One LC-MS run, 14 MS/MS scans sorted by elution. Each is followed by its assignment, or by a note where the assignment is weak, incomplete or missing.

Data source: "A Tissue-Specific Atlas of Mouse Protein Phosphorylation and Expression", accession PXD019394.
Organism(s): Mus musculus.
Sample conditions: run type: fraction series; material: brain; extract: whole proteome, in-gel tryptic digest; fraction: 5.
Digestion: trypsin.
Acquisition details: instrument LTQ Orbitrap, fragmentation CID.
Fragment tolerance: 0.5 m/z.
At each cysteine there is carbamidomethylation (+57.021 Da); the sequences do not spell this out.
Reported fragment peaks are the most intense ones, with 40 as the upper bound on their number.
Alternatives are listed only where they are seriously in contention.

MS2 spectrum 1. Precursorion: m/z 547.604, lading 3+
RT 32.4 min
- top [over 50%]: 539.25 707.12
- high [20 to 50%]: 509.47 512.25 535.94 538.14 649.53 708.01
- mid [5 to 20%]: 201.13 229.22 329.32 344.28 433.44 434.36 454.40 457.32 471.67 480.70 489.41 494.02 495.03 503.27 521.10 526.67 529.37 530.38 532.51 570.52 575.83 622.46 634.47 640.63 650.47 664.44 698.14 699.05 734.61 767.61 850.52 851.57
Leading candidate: DLDFKDKDTEVSTK - 99%
Fragment ions: a2 at 201.13, b2 at 229.22, b3 at 344.28, y11(3+) at 433.44, y8(2+) at 454.40, y12(3+) at 471.67, b8(2+) at 489.41, y13(3+) at 509.47, y9(2+) at 512.25, y10(2+) at 575.83, y11(2+) at 649.53, y6 at 664.44, y12(2+) at 707.12

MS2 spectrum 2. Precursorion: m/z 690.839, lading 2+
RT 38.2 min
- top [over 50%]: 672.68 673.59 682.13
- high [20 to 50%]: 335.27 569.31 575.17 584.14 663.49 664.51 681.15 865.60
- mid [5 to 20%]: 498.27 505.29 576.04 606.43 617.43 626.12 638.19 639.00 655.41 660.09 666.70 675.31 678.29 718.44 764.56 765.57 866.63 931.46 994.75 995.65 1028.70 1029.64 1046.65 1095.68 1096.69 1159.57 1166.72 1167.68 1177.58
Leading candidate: DVATETTGTGIMGK - 99%
Fragment ions: y3 at 335.27, b5-H2O at 498.27, y5 at 505.29, y12(2+) at 584.14, y6 at 606.43, b6 at 617.43, y7 at 663.49, prec-H2O(2+) at 682.13, b7 at 718.44, y8 at 764.56, y8 13C at 765.57, y9 at 865.60, y9 13C at 866.63, y10 at 994.75, y10 13C at 995.65, b11-H2O at 1028.70, b11 at 1046.65, y11 at 1095.68, y11 13C at 1096.69, b12-H2O at 1159.57, y12 at 1166.72, b12 at 1177.58

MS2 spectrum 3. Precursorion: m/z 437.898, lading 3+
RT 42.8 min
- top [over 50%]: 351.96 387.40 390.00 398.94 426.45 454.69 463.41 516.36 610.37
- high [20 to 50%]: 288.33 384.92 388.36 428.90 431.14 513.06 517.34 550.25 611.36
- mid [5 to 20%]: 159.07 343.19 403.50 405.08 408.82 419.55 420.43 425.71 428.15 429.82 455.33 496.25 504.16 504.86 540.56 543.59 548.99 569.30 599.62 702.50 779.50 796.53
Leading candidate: HLTSGNWEVIR - 99%
Fragment ions: immonium W at 159.07, y2 at 288.33, y5(2+) at 351.96, y3 at 387.40, y3 13C at 388.36, b7-H2O(2+) at 390.00, b7(2+) at 398.94, y6(2+) at 408.82, b8(2+) at 463.41, b5 at 496.25, b9(2+) at 513.06, y4 at 516.36, y4 13C at 517.34, b10(2+) at 569.30, b6 at 610.37, b6 13C at 611.36, y5 at 702.50, b7 at 796.53

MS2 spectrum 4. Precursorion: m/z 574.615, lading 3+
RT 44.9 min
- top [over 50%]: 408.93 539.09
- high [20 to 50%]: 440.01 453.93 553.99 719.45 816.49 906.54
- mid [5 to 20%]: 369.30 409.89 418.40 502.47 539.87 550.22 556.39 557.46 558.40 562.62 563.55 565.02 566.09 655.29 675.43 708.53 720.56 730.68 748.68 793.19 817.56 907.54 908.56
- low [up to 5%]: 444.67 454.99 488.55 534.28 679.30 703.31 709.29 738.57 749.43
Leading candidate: LLEHMGGPAPPDSSWK - 90%
Fragment ions: y7(2+) at 408.93, b8(2+) at 418.40, b9(2+) at 453.93, b10(2+) at 502.47, y11(2+) at 550.22, y6 at 719.45, y6 13C at 720.56, b7 at 738.57, y14(2+) at 748.68, y7 at 816.49, y7 13C at 817.56, b9 at 906.54, b9 13C at 907.54

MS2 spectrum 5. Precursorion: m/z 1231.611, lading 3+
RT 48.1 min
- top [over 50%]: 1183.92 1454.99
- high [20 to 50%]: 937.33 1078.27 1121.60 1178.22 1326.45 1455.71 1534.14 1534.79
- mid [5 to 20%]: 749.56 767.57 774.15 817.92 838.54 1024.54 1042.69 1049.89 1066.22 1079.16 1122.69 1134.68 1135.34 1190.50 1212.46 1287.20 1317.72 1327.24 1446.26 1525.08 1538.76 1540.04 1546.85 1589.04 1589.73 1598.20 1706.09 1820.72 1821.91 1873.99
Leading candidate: GSPGSIQGTPCPGTQLGPQPAASPSQLPADQSPHTLR - 90%
Fragment ions: b9-H2O at 767.57, y14(2+) at 774.15, y7 at 838.54, y18(2+) at 937.33, y9 at 1024.54, b11 at 1042.69, y20(2+) at 1049.89, y21(2+) at 1078.27, y10 at 1121.60, y22(2+) at 1134.68, y35(3+) at 1183.92, y26(2+) at 1326.45, y28(2+) at 1454.99, y30(2+) at 1534.14, b16 at 1538.76, y14 at 1546.85, y31-H2O(2+) at 1589.04, y31(2+) at 1598.20, b19 at 1820.72, b19 13C at 1821.91

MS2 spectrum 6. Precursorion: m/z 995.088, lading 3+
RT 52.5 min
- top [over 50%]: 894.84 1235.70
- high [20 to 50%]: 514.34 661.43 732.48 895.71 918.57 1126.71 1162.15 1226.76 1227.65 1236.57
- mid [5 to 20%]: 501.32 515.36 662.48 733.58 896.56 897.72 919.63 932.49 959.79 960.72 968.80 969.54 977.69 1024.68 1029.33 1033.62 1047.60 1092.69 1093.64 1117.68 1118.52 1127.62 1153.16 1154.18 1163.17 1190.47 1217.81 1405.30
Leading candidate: ADDSREEEEENDDDSSLEGEAFPLER - 90%
Fragment ions: y4 at 514.34, y4 13C at 515.36, y5 at 661.43, y5 13C at 662.48, y6 at 732.48, y6 13C at 733.58, y23(3+) at 894.84, y16(2+) at 897.72, y8 at 918.57, y8 13C at 919.63, b8 at 932.49, b17(2+) at 968.80, b18-H2O(2+) at 1024.68, b18(2+) at 1033.62, y9 at 1047.60, b20-H2O(2+) at 1117.68, b20(2+) at 1126.71, b21-H2O(2+) at 1153.16, b21(2+) at 1162.15, b10 at 1190.47, b22-H2O(2+) at 1226.76, b22(2+) at 1235.70, b25(2+) at 1405.30

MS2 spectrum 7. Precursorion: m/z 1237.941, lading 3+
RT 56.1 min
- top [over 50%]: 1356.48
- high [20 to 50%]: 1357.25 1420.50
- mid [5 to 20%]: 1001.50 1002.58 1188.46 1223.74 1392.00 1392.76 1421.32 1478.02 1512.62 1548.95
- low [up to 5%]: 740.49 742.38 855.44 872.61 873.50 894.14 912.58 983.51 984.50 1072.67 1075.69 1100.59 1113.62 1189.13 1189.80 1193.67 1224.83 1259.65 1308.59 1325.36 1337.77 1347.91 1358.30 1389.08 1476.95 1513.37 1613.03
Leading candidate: EEETEAAIGAPPAAPEGPETKPVLM(+15.99)PLTEGPGAEGPR - 60% / something else - 40%
Fragment ions: y8 at 740.49, b7-H2O at 742.38, b8-H2O at 855.44, b8 at 873.50, b10-H2O at 983.51, b10-H2O 13C at 984.50, b10 at 1001.50, b10 13C at 1002.58, y23(2+) at 1188.46, y24(2+) at 1223.74, b14 at 1337.77, y27(2+) at 1356.48, y28(2+) at 1392.00, y29(2+) at 1420.50, y30(2+) at 1476.95, y31(2+) at 1512.62

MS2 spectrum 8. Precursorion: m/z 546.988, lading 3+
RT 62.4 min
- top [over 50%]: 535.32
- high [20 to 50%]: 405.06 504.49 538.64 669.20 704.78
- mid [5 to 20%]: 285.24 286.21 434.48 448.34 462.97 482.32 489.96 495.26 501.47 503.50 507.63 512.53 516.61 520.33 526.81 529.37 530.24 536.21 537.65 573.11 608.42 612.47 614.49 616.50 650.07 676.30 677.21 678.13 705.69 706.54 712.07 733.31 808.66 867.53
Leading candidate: VNAPILTNTTLNVIR - 90%
Fragment ions: b3 at 285.24, b9(2+) at 462.97, b5 at 495.26, y4 at 501.47, b10-H2O(2+) at 504.49, y9(2+) at 516.61, y10(2+) at 573.11, b6 at 608.42, y5 at 614.49, b13(2+) at 676.30, y12(2+) at 678.13, b14(2+) at 733.31

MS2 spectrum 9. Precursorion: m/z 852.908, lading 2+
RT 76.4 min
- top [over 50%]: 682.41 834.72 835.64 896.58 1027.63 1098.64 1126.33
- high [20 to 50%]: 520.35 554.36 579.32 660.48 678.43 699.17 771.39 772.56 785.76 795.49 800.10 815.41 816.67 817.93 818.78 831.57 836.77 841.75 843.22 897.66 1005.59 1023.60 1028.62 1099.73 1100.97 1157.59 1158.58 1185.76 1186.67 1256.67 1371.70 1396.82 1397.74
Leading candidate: FWDASAMTLQMLYK - 99%
Fragment ions: b4 at 520.35, y4 at 554.36, a5 at 579.32, b6-H2O at 660.48, b6 at 678.43, y5 at 682.41, y6 at 795.49, y7 at 896.58, y7 13C at 897.66, b9-H2O at 1005.59, b9 at 1023.60, y8 at 1027.63, y8 13C at 1028.62, y9 at 1098.64, y9 13C at 1099.73, y10 at 1185.76, y10 13C at 1186.67, y11 at 1256.67, y12 at 1371.70

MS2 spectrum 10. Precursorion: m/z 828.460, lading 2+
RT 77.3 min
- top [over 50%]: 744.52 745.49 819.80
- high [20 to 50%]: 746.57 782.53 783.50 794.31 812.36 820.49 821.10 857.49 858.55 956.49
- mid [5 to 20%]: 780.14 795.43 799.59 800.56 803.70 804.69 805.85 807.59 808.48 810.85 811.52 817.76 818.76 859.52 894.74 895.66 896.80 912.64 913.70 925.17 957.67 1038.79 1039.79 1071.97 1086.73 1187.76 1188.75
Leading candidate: QEVLTEVIPMLEVR - 60% / something else - 40%
Fragment ions: y6 at 744.52, y6 13C at 745.49, b7-NH3 at 782.53, b7 at 799.59, prec-H2O(2+) at 819.80, y7 at 857.49, y7 13C at 858.55, b8 at 912.64, y8 at 956.49, y8 13C at 957.67

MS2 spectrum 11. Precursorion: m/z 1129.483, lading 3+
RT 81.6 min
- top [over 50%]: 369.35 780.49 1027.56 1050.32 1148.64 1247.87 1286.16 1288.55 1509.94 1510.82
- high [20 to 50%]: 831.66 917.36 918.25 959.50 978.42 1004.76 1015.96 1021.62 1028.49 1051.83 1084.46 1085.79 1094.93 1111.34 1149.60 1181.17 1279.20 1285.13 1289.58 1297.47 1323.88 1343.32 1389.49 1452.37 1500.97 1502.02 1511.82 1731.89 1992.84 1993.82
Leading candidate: GFAFDCDDVNFTTDNLCFVGLM(+15.99)SM(+15.99)IDPPR - 90%
Fragment ions: y3 at 369.35, y7 at 831.66, b16(2+) at 917.36, y8 at 978.42, b9 at 1027.56, b9 13C at 1028.49, y18(2+) at 1050.32, b19-H2O(2+) at 1111.34, y10 at 1148.64, y10 13C at 1149.60, y11 at 1247.87, b11 at 1288.55, b11 13C at 1289.58, b12 at 1389.49, b25(2+) at 1452.37, b26-H2O(2+) at 1500.97, b26(2+) at 1509.94, b17 at 1992.84, b17 13C at 1993.82

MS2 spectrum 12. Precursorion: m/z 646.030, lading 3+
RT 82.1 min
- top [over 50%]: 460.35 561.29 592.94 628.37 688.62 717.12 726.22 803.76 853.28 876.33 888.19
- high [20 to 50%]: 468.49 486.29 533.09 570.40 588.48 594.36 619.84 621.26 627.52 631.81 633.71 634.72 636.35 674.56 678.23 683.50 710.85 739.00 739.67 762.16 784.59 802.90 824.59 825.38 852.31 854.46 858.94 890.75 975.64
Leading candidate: GVLSEPLPDLQLLTGDIR - 90%
Fragment ions: y4 at 460.35, b5 at 486.29, y5 at 561.29, y11(2+) at 621.26, b12(2+) at 631.81, y6 at 674.56, b13(2+) at 688.62, y13(2+) at 726.22, b14(2+) at 739.00, y16(2+) at 890.75

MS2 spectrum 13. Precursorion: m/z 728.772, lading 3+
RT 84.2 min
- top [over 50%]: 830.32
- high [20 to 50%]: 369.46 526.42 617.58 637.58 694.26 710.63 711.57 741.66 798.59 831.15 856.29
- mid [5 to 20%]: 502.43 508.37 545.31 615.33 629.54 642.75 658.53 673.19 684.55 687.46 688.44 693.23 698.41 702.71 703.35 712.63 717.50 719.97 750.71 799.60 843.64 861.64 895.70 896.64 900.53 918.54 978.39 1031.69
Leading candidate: LTVLVPPDDPIILGGPVISLR - 90%
Fragment ions: b5-H2O at 508.37, b5 at 526.42, b12(2+) at 637.58, y6 at 684.55, b13(2+) at 694.26, y7 at 741.66, y8 at 798.59, y16(2+) at 830.32

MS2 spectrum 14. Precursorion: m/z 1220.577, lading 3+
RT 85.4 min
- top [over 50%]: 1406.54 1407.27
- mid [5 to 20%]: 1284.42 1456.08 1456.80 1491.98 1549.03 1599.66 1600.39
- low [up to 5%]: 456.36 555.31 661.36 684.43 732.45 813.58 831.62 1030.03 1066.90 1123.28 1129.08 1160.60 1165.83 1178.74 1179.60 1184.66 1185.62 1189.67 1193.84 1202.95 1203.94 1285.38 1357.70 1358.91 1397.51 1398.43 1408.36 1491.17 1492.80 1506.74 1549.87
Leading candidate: EFSVTDAVPFPISLVWNHDSEETEGVHEVFSR - 90%
Fragment ions: b6-H2O at 661.36, b7-H2O at 732.45, y10 at 1160.60, y22(2+) at 1284.42, y23(2+) at 1357.70, y24(2+) at 1406.54, y25(2+) at 1456.08, y26(2+) at 1491.17, y27(2+) at 1549.03, y28(2+) at 1599.66